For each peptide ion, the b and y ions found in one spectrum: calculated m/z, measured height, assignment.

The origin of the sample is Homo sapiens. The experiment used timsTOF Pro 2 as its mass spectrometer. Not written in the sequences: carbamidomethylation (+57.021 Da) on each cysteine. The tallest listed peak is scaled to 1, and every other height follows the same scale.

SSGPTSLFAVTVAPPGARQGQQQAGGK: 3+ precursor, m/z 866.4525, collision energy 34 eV
430.193 : 0.26 [b5]
517.225 : 0.18 [b6]
630.309 : 0.36 [b7]
641.834 : 0.39 [y13(2+)]
690.361 : 0.26 [y14(2+)]
725.879 : 1.00 [y15(2+)]
775.413 : 0.45 [y16(2+)]
777.378 : 0.27 [b8]
825.937 : 0.70 [y17(2+)]
848.415 : 0.20 [b9]
875.471 : 0.39 [y18(2+)]
910.990 : 0.50 [y19(2+)]
947.483 : 0.25 [b10]
984.524 : 0.44 [y20(2+)]
1041.066 : 0.26 [y21(2+)]
1048.531 : 0.11 [b11]
1084.582 : 0.30 [y22(2+)]
1147.599 : 0.40 [b12]
1183.632 : 0.20 [y24(2+)]
1212.143 : 0.25 [y25(2+)]
1218.636 : 0.24 [b13]
1282.661 : 0.14 [y13]

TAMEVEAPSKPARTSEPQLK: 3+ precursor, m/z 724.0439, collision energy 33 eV
433.175 : 0.64 [b4]
485.308 : 0.26 [y4]
532.244 : 0.27 [b5]
661.286 : 0.33 [b6]
719.904 : 0.90 [y13(2+)]
732.323 : 0.32 [b7]
755.423 : 0.59 [y14(2+)]
819.944 : 1.00 [y15(2+)]
843.412 : 0.48 [b16(2+)]
869.478 : 0.61 [y16(2+)]
934.000 : 0.55 [y17(2+)]
955.967 : 0.56 [b18(2+)]
958.532 : 0.50 [y8]
999.520 : 0.63 [y18(2+)]
1341.749 : 0.16 [y12]

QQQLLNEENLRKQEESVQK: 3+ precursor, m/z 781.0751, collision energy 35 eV
257.124 : 1.00 [b2]
385.183 : 0.18 [b3]
461.272 : 0.78 [y4]
622.852 : 0.64 [y10(2+)]
679.873 : 0.67 [y11(2+)]
744.394 : 0.57 [y12(2+)]
808.916 : 0.55 [y13(2+)]
847.416 : 0.38 [y7]
865.937 : 0.47 [y14(2+)]
922.479 : 0.69 [y15(2+)]
940.977 : 0.79 [b15(2+)]
975.511 : 0.72 [y8]
979.021 : 0.92 [y16(2+)]
1043.050 : 0.77 [y17(2+)]
1097.522 : 0.20 [b9]

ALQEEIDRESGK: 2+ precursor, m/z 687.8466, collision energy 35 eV
291.166 : 0.63 [y3]
420.209 : 0.23 [y4]
576.310 : 0.62 [y5]
691.337 : 0.29 [y6]
799.383 : 0.50 [b7]
804.421 : 0.88 [y7]
933.464 : 0.71 [y8]
1062.506 : 1.00 [y9]
1171.559 : 0.90 [b10]
1190.565 : 0.52 [y10]
1228.580 : 0.69 [b11]

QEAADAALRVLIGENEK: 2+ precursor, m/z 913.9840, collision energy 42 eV
329.146 : 0.68 [b3]
390.198 : 0.53 [y3]
400.183 : 0.69 [b4]
515.210 : 0.45 [b5]
576.262 : 0.33 [y5]
901.499 : 0.40 [y8]
926.469 : 0.40 [b9]
1025.537 : 0.70 [b10]
1251.706 : 0.35 [b12]
1498.822 : 1.00 [y14]

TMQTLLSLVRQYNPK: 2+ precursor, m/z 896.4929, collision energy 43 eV
244.166 : 1.00 [y2]
358.208 : 0.34 [y3]
361.154 : 0.46 [b3]
462.202 : 0.44 [b4]
575.286 : 0.32 [b5]
688.370 : 0.29 [b6]
775.402 : 0.37 [b7]
805.432 : 0.41 [y6]
888.486 : 0.30 [b8]
904.500 : 0.37 [y7]
1017.584 : 0.36 [y8]
1104.616 : 0.31 [y9]
1143.655 : 0.23 [b10]
1217.700 : 0.57 [y10]
1271.714 : 0.40 [b11]
1330.784 : 0.30 [y11]
1431.832 : 0.38 [y12]
1434.777 : 0.26 [b12]
1548.820 : 0.42 [b13]
1559.890 : 0.33 [y13]

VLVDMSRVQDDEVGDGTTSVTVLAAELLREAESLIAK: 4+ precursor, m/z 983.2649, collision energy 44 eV
531.350 : 0.80 [y5]
694.330 : 0.75 [b12(2+)]
801.429 : 0.54 [b7]
858.399 : 0.61 [b16(2+)]
900.497 : 0.43 [b8]
1002.963 : 0.56 [b19(2+)]
1028.556 : 0.41 [b9]
1057.607 : 1.00 [y20(2+)]
1108.131 : 0.61 [y21(2+)]
1222.666 : 0.58 [y24(2+)]

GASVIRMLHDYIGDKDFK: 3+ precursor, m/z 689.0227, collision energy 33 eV
294.181 : 0.58 [y2]
483.271 : 0.51 [b9(2+)]
540.785 : 0.99 [b10(2+)]
622.316 : 0.92 [b11(2+)]
678.858 : 0.42 [b12(2+)]
709.352 : 0.50 [y6]
741.358 : 0.87 [y12(2+)]
764.882 : 0.62 [b14(2+)]
822.436 : 0.39 [y7]
828.476 : 0.47 [b8]
875.951 : 0.65 [y14(2+)]
886.443 : 1.00 [b16(2+)]
965.535 : 0.13 [b9]
969.001 : 0.54 [y16(2+)]
985.499 : 0.28 [y8]
1080.562 : 0.39 [b10]
1100.526 : 0.25 [y9]

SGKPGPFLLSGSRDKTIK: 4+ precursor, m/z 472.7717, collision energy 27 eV
260.197 : 0.51 [y2]
361.245 : 0.39 [y3]
427.230 : 0.86 [b5]
452.764 : 0.72 [y8(2+)]
489.340 : 0.52 [y4]
492.779 : 0.05 [b10(2+)]
496.280 : 0.34 [y9(2+)]
524.283 : 0.48 [b6]
552.822 : 1.00 [y10(2+)]
604.366 : 0.24 [y5]
609.364 : 0.62 [y11(2+)]
671.351 : 0.54 [b7]
682.898 : 0.74 [y12(2+)]
700.370 : 0.50 [b14(2+)]
760.468 : 0.37 [y6]
784.435 : 0.37 [b8]
808.462 : 0.46 [y15(2+)]
847.500 : 0.29 [y7]
904.521 : 0.63 [y8]
991.553 : 0.64 [y9]
1104.637 : 0.35 [y10]

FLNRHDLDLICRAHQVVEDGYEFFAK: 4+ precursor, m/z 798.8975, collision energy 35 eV
392.198 : 0.51 [b6(2+)]
402.700 : 0.52 [y6(2+)]
448.741 : 0.83 [b7(2+)]
488.724 : 0.54 [y8(2+)]
506.254 : 0.37 [b8(2+)]
512.287 : 0.74 [y4]
553.245 : 0.50 [y9(2+)]
562.796 : 0.55 [b9(2+)]
619.338 : 0.39 [b10(2+)]
641.329 : 0.64 [y5]
652.314 : 0.31 [y11(2+)]
668.363 : 0.22 [b5]
699.353 : 0.77 [b11(2+)]
716.343 : 1.00 [y12(2+)]
783.390 : 0.44 [b6]
804.393 : 0.74 [y6]
812.922 : 0.52 [b13(2+)]
861.414 : 0.99 [y7]
881.452 : 0.65 [b14(2+)]
945.481 : 0.62 [b15(2+)]
976.441 : 0.87 [y8]
978.457 : 0.48 [y16(2+)]
995.015 : 0.36 [b16(2+)]
1011.501 : 0.29 [b8]
1034.999 : 0.36 [y17(2+)]
1044.550 : 0.75 [b17(2+)]
1091.541 : 0.43 [y18(2+)]
1105.484 : 0.82 [y9]
1109.071 : 0.45 [b18(2+)]
1124.585 : 0.05 [b9]
1149.055 : 0.61 [y19(2+)]
1204.552 : 0.48 [y10]
1205.597 : 0.24 [y20(2+)]
1263.110 : 0.62 [y21(2+)]
1303.620 : 0.23 [y11]
1414.682 : 0.46 [b23(2+)]
1431.679 : 0.36 [y12]

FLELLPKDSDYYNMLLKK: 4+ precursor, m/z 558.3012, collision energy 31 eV
261.160 : 0.81 [b2]
388.292 : 0.79 [y3]
390.202 : 0.70 [b3]
455.265 : 0.84 [y7(2+)]
501.376 : 0.71 [y4]
503.286 : 0.94 [b4]
536.797 : 0.53 [y8(2+)]
579.806 : 0.78 [b10(2+)]
616.370 : 0.52 [b5]
632.416 : 0.78 [y5]
695.340 : 0.83 [y11(2+)]
746.459 : 0.57 [y6]
759.387 : 0.52 [y12(2+)]
799.891 : 0.77 [b13(2+)]
807.913 : 0.86 [y13(2+)]
864.455 : 0.41 [y14(2+)]
909.523 : 0.89 [y7]
920.997 : 1.00 [y15(2+)]
956.545 : 0.45 [b8]
1158.604 : 0.45 [b10]
1321.667 : 0.19 [b11]
1389.672 : 0.52 [y11]
1614.820 : 0.55 [y13]

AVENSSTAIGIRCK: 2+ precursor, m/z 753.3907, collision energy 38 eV
300.155 : 0.09 [b3]
307.143 : 0.10 [y2]
414.198 : 0.13 [b4]
463.245 : 0.26 [y3]
501.230 : 0.17 [b5]
576.329 : 0.22 [y4]
588.262 : 0.23 [b6]
633.350 : 1.00 [y5]
689.310 : 0.21 [b7]
746.434 : 0.21 [y6]
760.347 : 0.15 [b8]
817.471 : 0.43 [y7]
873.431 : 0.13 [b9]
918.519 : 0.49 [y8]
930.453 : 0.11 [b10]
1005.551 : 0.15 [y9]
1043.537 : 0.13 [b11]
1092.583 : 0.11 [y10]
1199.638 : 0.08 [b12]
1206.626 : 0.08 [y11]
1335.669 : 0.11 [y12]
1359.669 : 0.01 [b13]

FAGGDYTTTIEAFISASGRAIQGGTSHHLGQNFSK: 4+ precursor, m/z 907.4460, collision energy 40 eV
219.113 : 0.34 [b2]
276.134 : 0.57 [b3]
333.156 : 0.39 [b4]
381.213 : 0.44 [y3]
448.183 : 0.34 [b5]
611.246 : 0.60 [b6]
680.336 : 0.37 [y6]
712.294 : 0.58 [b7]
813.341 : 0.17 [b8]
914.389 : 0.40 [b9]
973.468 : 0.52 [b19(2+)]
1070.536 : 1.00 [y21(2+)]
1127.078 : 0.44 [y22(2+)]
1200.612 : 0.13 [y23(2+)]
1227.553 : 0.14 [b12]
1236.130 : 0.42 [y24(2+)]
1255.618 : 0.22 [y11]
1300.652 : 0.21 [y25(2+)]
1357.194 : 0.50 [y26(2+)]
1407.718 : 0.36 [y27(2+)]

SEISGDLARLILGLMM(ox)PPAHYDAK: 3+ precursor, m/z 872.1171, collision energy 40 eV
217.082 : 0.73 [b2]
333.177 : 0.33 [y3]
401.198 : 0.74 [y7(2+)]
417.198 : 0.48 [b4]
449.725 : 0.62 [y8(2+)]
465.238 : 0.68 [b9(2+)]
496.240 : 0.33 [y4]
521.780 : 0.35 [b10(2+)]
523.242 : 0.58 [y9(2+)]
578.322 : 0.30 [b11(2+)]
588.762 : 0.61 [y10(2+)]
589.246 : 0.20 [b6]
633.299 : 0.21 [y5]
645.305 : 0.30 [y11(2+)]
663.375 : 0.60 [b13(2+)]
673.815 : 0.40 [y12(2+)]
702.330 : 0.27 [b7]
704.336 : 0.36 [y6]
719.917 : 0.76 [b14(2+)]
730.357 : 0.26 [y13(2+)]
785.437 : 0.82 [b15(2+)]
801.389 : 0.46 [y7]
858.955 : 0.49 [b16(2+)]
898.442 : 1.00 [y8]
929.469 : 0.55 [b9]
957.010 : 0.38 [y17(2+)]
991.526 : 0.29 [b19(2+)]
1013.552 : 0.90 [y18(2+)]
1042.553 : 0.31 [b10]
1045.477 : 0.80 [y9]
1060.056 : 0.59 [b20(2+)]
1143.093 : 0.20 [y21(2+)]
1176.518 : 0.46 [y10]
1199.101 : 0.44 [b22(2+)]
1199.635 : 0.68 [y22(2+)]
1268.721 : 0.40 [b12]
1325.742 : 0.37 [b13]
1346.623 : 0.46 [y12]
1438.826 : 0.25 [b14]